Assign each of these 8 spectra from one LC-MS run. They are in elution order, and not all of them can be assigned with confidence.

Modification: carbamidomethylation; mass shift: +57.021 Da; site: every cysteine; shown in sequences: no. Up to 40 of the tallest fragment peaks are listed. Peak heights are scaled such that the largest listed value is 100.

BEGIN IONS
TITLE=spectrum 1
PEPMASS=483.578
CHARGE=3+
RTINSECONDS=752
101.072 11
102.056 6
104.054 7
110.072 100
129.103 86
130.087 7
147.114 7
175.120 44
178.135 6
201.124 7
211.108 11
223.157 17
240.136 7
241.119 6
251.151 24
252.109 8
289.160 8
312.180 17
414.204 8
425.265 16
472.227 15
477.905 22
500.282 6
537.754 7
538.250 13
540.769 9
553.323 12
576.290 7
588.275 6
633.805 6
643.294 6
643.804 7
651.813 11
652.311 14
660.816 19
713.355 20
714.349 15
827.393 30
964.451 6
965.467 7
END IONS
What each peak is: y1 = 175.120 | y2 = 312.180 | y3 = 425.265 | y4 = 553.323 | y5 = 713.355 | y6 = 827.393 | y6++ = 414.204 | y7 = 964.451 | y10++ = 660.816 | y8-NH3++ = 538.250 | y10-H2O++ = 651.813 | y10-NH3++ = 652.311 | b2-H2O = 240.136 | b2-NH3 = 241.119 | p-NH3+++ = 477.905 | int. LH-CO = 223.157 | int. LH = 251.151 | int. HN = 252.109 | imm(Q) = 101.072 | imm(E) = 102.056 | imm(H) = 110.072
Top hit: KEVQHNCQLHR (99%)
Calculated monoisotopic mass: 1447.7103 Da
Cleavages seen: 8 of 10

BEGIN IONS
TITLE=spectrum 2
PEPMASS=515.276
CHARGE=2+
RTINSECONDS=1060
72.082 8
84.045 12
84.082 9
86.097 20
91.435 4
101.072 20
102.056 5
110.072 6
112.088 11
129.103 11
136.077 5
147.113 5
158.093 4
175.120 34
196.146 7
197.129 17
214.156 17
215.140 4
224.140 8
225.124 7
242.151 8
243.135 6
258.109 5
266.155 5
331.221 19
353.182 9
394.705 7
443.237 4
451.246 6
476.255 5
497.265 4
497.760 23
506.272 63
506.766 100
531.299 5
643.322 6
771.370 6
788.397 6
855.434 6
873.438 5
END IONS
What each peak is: y1 = 175.120 | y2 = 331.221 | y4 = 531.299 | y4++ = 266.155 | y6 = 788.397 | y6++ = 394.705 | y7++ = 451.246 | b2 = 242.151 | b7 = 855.434 | y1-NH3 = 158.093 | y3-NH3 = 443.237 | y5-NH3 = 643.322 | y6-NH3 = 771.370 | b2-H2O = 224.140 | b2-NH3 = 225.124 | b3-NH3 = 353.182 | a1 = 101.072 | a2 = 214.156 | p-H2O++ = 506.272 | p-NH3++ = 506.766 | int. QE = 258.109 | imm(E-H2O) = 84.045 | imm(L/I) = 86.097 | imm(E) = 102.056 | imm(R-NH3) = 112.088
Top hit: QLQEAERR (98%)
Calculated monoisotopic mass: 1028.5363 Da
Cleavages seen: 5 of 7

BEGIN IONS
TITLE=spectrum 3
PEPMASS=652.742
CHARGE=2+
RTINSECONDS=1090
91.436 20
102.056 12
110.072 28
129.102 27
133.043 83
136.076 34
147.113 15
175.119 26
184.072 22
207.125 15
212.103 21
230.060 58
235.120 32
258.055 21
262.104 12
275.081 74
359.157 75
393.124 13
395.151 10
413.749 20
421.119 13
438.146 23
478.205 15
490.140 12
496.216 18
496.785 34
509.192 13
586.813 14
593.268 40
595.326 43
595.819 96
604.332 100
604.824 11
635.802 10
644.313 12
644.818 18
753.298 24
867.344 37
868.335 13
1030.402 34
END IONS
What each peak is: y2 = 262.104 | y3 = 359.157 | y4 = 496.216 | y5 = 593.268 | y6 = 753.298 | y7 = 867.344 | y8 = 1030.402 | b2 = 275.081 | b3 = 438.146 | y4-H2O = 478.205 | b2-NH3 = 258.055 | b3-NH3 = 421.119 | a1 = 133.043 | int. PH-CO = 207.125 | int. PN = 212.103 | int. PH = 235.120 | int. CPH = 395.151 | int. NCPH = 509.192 | imm(E) = 102.056 | imm(H) = 110.072 | imm(Y) = 136.076
Top hit: CNYNCPHPNE (99%)
Calculated monoisotopic mass: 1303.4710 Da
Cleavages seen: 7 of 9

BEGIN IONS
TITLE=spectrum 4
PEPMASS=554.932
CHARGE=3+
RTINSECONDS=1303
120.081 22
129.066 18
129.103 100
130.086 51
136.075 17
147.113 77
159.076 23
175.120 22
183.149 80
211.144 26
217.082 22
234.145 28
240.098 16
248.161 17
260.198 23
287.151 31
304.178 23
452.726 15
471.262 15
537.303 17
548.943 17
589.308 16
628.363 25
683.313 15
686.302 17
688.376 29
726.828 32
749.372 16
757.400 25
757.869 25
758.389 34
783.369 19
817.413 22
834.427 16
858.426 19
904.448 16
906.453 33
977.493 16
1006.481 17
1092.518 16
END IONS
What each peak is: y1 = 147.113 | y2 = 234.145 | y8 = 906.453 | y9 = 977.493 | y10 = 1092.518 | y13++ = 683.313 | y14++ = 726.828 | y15++ = 783.369 | b2 = 211.144 | b7 = 686.302 | y1-H2O = 129.103 | y1-NH3 = 130.086 | a2 = 183.149
Top hit: PLSGSEDADDSNKLSK (99%)
Calculated monoisotopic mass: 1661.7744 Da
Cleavages seen: 8 of 15

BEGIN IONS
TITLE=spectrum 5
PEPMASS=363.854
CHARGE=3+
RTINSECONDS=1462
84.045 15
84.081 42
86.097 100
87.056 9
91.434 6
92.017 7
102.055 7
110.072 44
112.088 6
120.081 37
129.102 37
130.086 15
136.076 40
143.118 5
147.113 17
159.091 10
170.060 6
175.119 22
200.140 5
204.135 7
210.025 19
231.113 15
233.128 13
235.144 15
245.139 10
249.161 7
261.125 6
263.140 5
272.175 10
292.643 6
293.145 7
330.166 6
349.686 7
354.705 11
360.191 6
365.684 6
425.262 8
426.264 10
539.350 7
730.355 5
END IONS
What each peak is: y1 = 147.113 | y5++ = 330.166 | y6 = 730.355 | y6++ = 365.684 | b2 = 261.125 | b3 = 360.191 | y1-H2O = 129.102 | y1-NH3 = 130.086 | a2 = 233.128 | imm(K-NH3) = 84.081 | imm(N) = 87.056 | imm(H) = 110.072 | imm(F) = 120.081 | imm(Y) = 136.076
Top hit: PYVAHNFNK (60%); or anything else (40%)

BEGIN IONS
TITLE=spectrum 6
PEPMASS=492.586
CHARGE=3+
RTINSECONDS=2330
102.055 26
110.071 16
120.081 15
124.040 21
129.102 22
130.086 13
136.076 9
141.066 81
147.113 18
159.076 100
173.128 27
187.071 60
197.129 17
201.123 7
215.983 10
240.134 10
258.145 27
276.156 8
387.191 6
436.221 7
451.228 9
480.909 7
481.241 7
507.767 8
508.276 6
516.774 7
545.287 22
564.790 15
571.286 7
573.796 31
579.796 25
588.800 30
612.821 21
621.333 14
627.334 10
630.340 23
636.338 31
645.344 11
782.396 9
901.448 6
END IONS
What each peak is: y1 = 147.113 | y8++ = 516.774 | y9++ = 545.287 | y10++ = 588.800 | y11++ = 645.344 | b2 = 187.071 | b4 = 387.191 | y1-H2O = 129.102 | y1-NH3 = 130.086 | y7-H2O = 901.448 | y7-H2O++ = 451.228 | y8-H2O++ = 507.767 | y10-H2O++ = 579.796 | y11-H2O++ = 636.338 | a2 = 159.076 | int. LS-CO = 173.128 | int. LS = 201.123 | int. LSG-H2O = 240.134 | int. LSG = 258.145 | imm(E) = 102.055 | imm(H) = 110.071
Top hit: GELSGLLHQLQEK plus an aluminium ion in place of three protons (+23.958 Da), site not determined (40%); or anything else (60%)

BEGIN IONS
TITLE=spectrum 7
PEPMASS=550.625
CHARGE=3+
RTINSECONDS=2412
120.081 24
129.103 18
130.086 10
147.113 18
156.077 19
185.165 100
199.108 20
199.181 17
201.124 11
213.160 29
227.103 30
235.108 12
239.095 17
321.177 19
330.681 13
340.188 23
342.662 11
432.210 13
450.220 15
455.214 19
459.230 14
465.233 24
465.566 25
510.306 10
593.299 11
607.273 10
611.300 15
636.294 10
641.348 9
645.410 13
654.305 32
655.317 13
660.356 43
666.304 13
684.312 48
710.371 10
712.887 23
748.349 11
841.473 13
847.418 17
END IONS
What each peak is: y1 = 147.113 | y3 = 321.177 | y4 = 450.220 | y6 = 660.356 | y6++ = 330.681 | b2 = 213.160 | y1-H2O = 129.103 | y1-NH3 = 130.086 | y4-H2O = 432.210 | y8-NH3 = 841.473 | a2 = 185.165 | int. PLE = 340.188
Top hit: LVPELDTVVPLESSK with an aluminium ion in place of three protons (+23.958 Da) (unlocalised) (40%); or anything else (60%)

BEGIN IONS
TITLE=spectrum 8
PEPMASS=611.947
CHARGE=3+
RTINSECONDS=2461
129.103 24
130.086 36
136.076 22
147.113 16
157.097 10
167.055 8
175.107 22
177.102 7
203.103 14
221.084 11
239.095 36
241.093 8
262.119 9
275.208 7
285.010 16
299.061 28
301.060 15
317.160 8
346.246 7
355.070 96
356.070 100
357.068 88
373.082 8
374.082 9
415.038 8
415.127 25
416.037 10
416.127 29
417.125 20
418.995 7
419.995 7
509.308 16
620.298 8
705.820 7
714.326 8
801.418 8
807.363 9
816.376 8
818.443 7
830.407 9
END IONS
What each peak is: y1 = 147.113 | y2 = 275.208 | y3 = 346.246 | y4 = 509.308 | y10++ = 620.298 | y12++ = 714.326 | y14++ = 816.376 | b2 = 203.103 | y1-H2O = 129.103 | y1-NH3 = 130.086 | y7-H2O = 830.407 | y12-NH3++ = 705.820 | y14-H2O++ = 807.363 | a2 = 175.107 | int. GFG = 262.119 | imm(Y) = 136.076
Top hit: TTGFGMIYDSLDYAKK and an aluminium ion in place of three protons (+23.958 Da), position not fixed by the fragments (40%); or anything else (60%)

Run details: Sample from Mus musculus. Sample details: strain: B16F10; material: cells; genotype: stable expression of TurboID-MFN2; extract: streptavidin pull-down of biotinylated proteins. The peptides come from proteins digested with trypsin. Mass spectrometer: Q Exactive. Fragmentation method: HCD.